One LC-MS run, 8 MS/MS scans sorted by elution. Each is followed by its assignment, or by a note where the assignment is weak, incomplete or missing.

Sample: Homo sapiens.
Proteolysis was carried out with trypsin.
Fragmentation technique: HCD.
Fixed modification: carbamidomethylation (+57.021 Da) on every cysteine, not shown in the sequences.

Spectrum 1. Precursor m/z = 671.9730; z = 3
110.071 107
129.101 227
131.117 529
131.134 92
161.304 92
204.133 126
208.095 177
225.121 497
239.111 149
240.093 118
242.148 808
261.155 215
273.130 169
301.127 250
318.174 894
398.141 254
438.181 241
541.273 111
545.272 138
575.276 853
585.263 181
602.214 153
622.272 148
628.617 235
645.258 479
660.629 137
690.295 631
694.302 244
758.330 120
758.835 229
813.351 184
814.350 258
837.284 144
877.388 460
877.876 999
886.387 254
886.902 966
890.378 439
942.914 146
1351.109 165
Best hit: LQQQQRPEDAEDGAEGGGK via the M+1 peak, probability 85%
PTMs: none
Calculated monoisotopic mass: 2011.9195 Da
Order taken from the database: L1-Q2, R6-D9, A10-E11, G13-E15, G18-K19
Peak annotations: [(204.133, "y2"), (261.155, "y3"), (318.174, "y4"), (575.276, "y7"), (690.295, "y8"), (890.378, "y10"), (694.302, "y14++"), (758.330, "y15++"), (886.387, "y17++"), (242.148, "b2"), (129.101, "y1-H2O"), (813.351, "y16-H2O++"), (877.388, "y17-H2O++"), (877.876, "y17-NH3++"), (225.121, "b2-NH3"), (758.835, "y15++ isotope")]

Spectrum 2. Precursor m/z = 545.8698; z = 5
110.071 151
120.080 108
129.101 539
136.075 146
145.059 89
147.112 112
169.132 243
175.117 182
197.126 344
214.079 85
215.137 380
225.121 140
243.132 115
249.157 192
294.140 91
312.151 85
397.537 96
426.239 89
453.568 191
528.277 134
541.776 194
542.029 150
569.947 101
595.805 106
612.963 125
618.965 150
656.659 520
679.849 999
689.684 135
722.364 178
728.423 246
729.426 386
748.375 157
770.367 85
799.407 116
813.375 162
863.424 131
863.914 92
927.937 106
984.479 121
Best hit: ELSGSSPVLEETHPAHQQGASRPGPR via the M+1 peak, probability 90%
PTMs: none
Calculated monoisotopic mass: 2723.3376 Da
Order taken from the database: E1-L2, S3-P7, E11-T12, P14-A15, H16-R22, P23-P25
Peak annotations: [(175.117, "y1"), (426.239, "y4"), (595.805, "y11++"), (397.537, "y11+++"), (679.849, "y13++"), (453.568, "y13+++"), (748.375, "y14++"), (863.424, "y16++"), (927.937, "y17++"), (618.965, "y17+++"), (984.479, "y18++"), (656.659, "y18+++"), (689.684, "y19+++"), (243.132, "b2"), (225.121, "b2-H2O"), (312.151, "b3-H2O"), (215.137, "a2"), (145.059, "SG internal"), (169.132, "PV-CO internal"), (197.126, "PV internal"), (110.071, "H immonium")]

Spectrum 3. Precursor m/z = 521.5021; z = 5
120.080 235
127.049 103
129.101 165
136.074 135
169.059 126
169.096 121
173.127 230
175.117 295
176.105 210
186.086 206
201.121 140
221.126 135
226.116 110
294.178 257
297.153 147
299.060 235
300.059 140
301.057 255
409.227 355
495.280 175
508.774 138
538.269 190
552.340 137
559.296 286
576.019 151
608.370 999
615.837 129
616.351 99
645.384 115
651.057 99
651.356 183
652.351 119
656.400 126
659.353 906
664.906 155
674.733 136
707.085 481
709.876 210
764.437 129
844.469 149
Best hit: GQNALPAQPAGLRPPKPPRPASLLR via the M+1 peak, probability 60% / GQN[Deamidated]ALPAQPAGLRPPKPPRPASLLR, probability 20% / GQNALPAQ[Deamidated]PAGLRPPKPPRPASLLR, probability 10%
Peak annotations for the first candidate: [(175.117, "y1"), (656.400, "y6"), (664.906, "y12++"), (552.340, "y15+++"), (576.019, "y16+++"), (608.370, "y17+++"), (651.057, "y18+++"), (674.733, "y19+++"), (707.085, "y20+++"), (186.086, "b2"), (169.059, "b2-NH3"), (226.116, "PAG internal"), (297.153, "PAQ internal")]

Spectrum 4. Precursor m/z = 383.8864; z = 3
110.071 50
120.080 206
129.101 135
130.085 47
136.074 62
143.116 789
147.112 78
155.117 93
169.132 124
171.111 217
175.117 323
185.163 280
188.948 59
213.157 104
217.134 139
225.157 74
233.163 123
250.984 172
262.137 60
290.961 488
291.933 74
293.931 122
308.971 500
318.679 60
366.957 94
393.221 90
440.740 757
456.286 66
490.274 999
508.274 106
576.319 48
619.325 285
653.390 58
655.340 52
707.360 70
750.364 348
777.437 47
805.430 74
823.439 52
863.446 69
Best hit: [Acetyl]-KVIMRAFSR, probability 95%
PTMs: acetylation on the N-terminus
Calculated monoisotopic mass: 1148.6488 Da
Precursor mass error: -10.0 ppm
Order taken from the database: I3-M4, R5-S8
Peak annotations: [(175.117, "y1"), (318.679, "y5++"), (440.740, "y7++"), (490.274, "y8++"), (171.111, "b1"), (619.325, "y5-NH3"), (750.364, "y6-NH3"), (863.446, "y7-NH3"), (143.116, "a1"), (185.163, "VI-CO internal"), (213.157, "VI internal"), (120.080, "F immonium")]

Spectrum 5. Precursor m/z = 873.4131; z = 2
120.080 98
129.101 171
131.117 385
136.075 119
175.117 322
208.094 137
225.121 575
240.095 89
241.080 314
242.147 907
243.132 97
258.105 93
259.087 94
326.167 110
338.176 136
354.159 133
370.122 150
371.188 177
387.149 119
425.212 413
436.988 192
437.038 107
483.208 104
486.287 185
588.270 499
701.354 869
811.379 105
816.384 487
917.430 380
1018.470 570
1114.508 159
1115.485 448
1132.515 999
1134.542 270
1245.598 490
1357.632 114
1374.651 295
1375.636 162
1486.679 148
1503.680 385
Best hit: LQEELNTTDLYSYR via the M+1 peak, probability 90%
PTMs: none
Calculated monoisotopic mass: 1743.8315 Da
Order taken from the database: L1-Q2
Peak annotations: [(175.117, "y1"), (338.176, "y2"), (425.212, "y3"), (588.270, "y4"), (701.354, "y5"), (816.384, "y6"), (917.430, "y7"), (1018.470, "y8"), (1132.515, "y9"), (1245.598, "y10"), (1374.651, "y11"), (1503.680, "y12"), (242.147, "b2"), (371.188, "b3"), (1114.508, "y9-H2O"), (1115.485, "y9-NH3"), (225.121, "b2-NH3"), (354.159, "b3-NH3"), (483.208, "b4-NH3"), (811.379, "b7-NH3"), (240.095, "QE-H2O internal"), (243.132, "EL internal"), (258.105, "QE internal"), (387.149, "QEE internal"), (136.075, "Y immonium")]

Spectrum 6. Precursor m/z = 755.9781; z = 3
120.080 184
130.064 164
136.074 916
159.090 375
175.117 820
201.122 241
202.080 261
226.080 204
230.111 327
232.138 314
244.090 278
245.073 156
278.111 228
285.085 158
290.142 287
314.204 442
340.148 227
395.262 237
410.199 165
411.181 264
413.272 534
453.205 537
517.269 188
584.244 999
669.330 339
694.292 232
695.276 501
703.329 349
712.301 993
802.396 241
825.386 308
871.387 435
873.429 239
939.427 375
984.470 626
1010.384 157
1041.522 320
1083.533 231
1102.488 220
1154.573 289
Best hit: NSDDTVTWDEYNIQMYDR via the M+1 peak, probability 80% / N[Deamidated]SDDTVTWDEYNIQMYDR, probability 10%
The extra dalton could be deamidation or an isotope peak.
Peak annotations for the first candidate: [(175.117, "y1"), (290.142, "y2"), (453.205, "y3"), (584.244, "y4"), (712.301, "y5"), (825.386, "y6"), (939.427, "y7"), (1102.488, "y8"), (202.080, "b2"), (694.292, "y5-H2O"), (695.276, "y5-NH3"), (201.122, "TV internal"), (245.073, "DE internal"), (278.111, "YN internal"), (136.074, "Y immonium"), (159.090, "W immonium")]

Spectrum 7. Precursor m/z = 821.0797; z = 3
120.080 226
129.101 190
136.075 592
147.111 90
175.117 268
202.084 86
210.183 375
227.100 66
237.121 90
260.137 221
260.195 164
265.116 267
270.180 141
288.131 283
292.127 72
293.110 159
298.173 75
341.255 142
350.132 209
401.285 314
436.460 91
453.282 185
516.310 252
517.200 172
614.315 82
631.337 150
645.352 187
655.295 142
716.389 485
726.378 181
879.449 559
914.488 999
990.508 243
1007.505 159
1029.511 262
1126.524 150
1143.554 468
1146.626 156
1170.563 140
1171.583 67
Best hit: YEGLMGKPSILTYQYAEDLIR via the M+1 peak, probability 90%
PTMs: none
Calculated monoisotopic mass: 2459.2406 Da
Order taken from the database: Y1-E2, L4-T12
Peak annotations: [(175.117, "y1"), (401.285, "y3"), (516.310, "y4"), (645.352, "y5"), (716.389, "y6"), (879.449, "y7"), (1007.505, "y8"), (1170.563, "y9"), (293.110, "b2"), (350.132, "b3"), (1143.554, "b20++"), (990.508, "y17-H2O++"), (265.116, "a2"), (292.127, "YQ internal"), (298.173, "PSI internal"), (136.075, "Y immonium")]

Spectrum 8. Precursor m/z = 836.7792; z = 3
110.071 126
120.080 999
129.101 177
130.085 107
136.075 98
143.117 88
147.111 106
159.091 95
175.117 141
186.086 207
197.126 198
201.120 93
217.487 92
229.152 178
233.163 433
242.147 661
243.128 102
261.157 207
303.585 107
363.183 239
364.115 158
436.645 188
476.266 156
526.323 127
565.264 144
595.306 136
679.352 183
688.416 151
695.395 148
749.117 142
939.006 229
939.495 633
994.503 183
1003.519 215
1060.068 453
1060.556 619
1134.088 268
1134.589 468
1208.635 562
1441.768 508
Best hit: AGLFLEGQIHPELEGVEIVISEK via the M+1 peak, probability 75% / AGLFLEGQ[Deamidated]IHPELEGVEIVISEK, probability 10%
The extra dalton could be deamidation or an isotope peak.
Peak annotations for the first candidate: [(147.111, "y1"), (363.183, "y3"), (476.266, "y4"), (688.416, "y6"), (1441.768, "y13"), (939.006, "y17++"), (1003.519, "y18++"), (1060.068, "y19++"), (242.147, "b3"), (129.101, "y1-H2O"), (130.085, "y1-NH3"), (994.503, "y18-H2O++"), (186.086, "GQ internal"), (201.120, "IS internal"), (233.163, "LF-CO internal"), (261.157, "LF internal"), (110.071, "H immonium"), (120.080, "F immonium")]